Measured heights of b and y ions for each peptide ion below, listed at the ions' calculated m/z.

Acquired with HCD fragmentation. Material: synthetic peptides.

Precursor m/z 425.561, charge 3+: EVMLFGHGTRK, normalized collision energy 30
	147.113[0.014] [y1]
	229.118[0.062] [b2]
	299.675[0.388] [y5^2]
	328.185[0.442] [y6^2]
	401.720[1.000] [y7^2]
	404.262[0.011] [y3]
	458.262[0.667] [y8^2]
	461.283[0.349] [y4]
	523.782[0.458] [y9^2]
	573.316[0.013] [y10^2]
	598.342[0.096] [y5]
	655.363[0.348] [y6]
	802.432[0.266] [y7]
	915.516[0.045] [y8]

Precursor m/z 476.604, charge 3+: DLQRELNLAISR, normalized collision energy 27
	175.119[0.072] [y1]
	188.121[0.036] [y3^2]
	223.640[0.028] [y4^2]
	229.118[0.138] [b2]
	257.143[0.009] [b4^2]
	262.151[0.212] [y2]
	280.182[0.043] [y5^2]
	321.664[0.065] [b5^2]
	337.203[0.012] [y6^2]
	357.177[0.019] [b3]
	375.235[0.903] [y3]
	378.206[0.042] [b6^2]
	435.227[0.198] [b7^2]
	446.272[1.000] [y4]
	491.769[0.138] [b8^2]
	513.278[0.061] [b4]
	527.288[0.032] [b9^2]
	536.317[0.151] [y9^2]
	559.356[0.283] [y5]
	583.830[0.011] [b10^2]
	600.346[0.578] [y10^2]
	642.321[0.182] [b5]
	656.888[0.005] [y11^2]
	673.399[0.185] [y6]
	755.405[0.139] [b6]
	786.483[0.007] [y7]
	869.448[0.362] [b7]
	915.526[0.005] [y8]
	982.532[0.045] [b8]
	1053.569[0.018] [b9]

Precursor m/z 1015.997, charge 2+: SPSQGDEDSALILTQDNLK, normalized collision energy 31
	147.113[0.067] [y1]
	185.092[0.230] [b2]
	260.197[0.063] [y2]
	272.124[0.094] [b3]
	374.240[0.177] [y3]
	400.183[0.181] [b4]
	457.204[0.055] [b5]
	489.267[0.180] [y4]
	572.231[0.160] [b6]
	617.325[0.234] [y5]
	718.373[0.731] [y6]
	816.301[0.170] [b8]
	831.457[1.000] [y7]
	880.439[0.030] [y16^2]
	903.333[0.075] [b9]
	923.955[0.023] [y17^2]
	944.541[0.487] [y8]
	972.481[0.169] [y18^2]
	974.370[0.109] [b10]
	1057.625[0.300] [y9]
	1087.454[0.171] [b11]
	1128.662[0.171] [y10]
	1200.538[0.151] [b12]
	1215.694[0.245] [y11]
	1313.622[0.059] [b13]
	1330.721[0.174] [y12]
	1459.764[0.087] [y13]
	1574.791[0.045] [y14]
	1631.812[0.148] [y15]
	1846.903[0.027] [y17]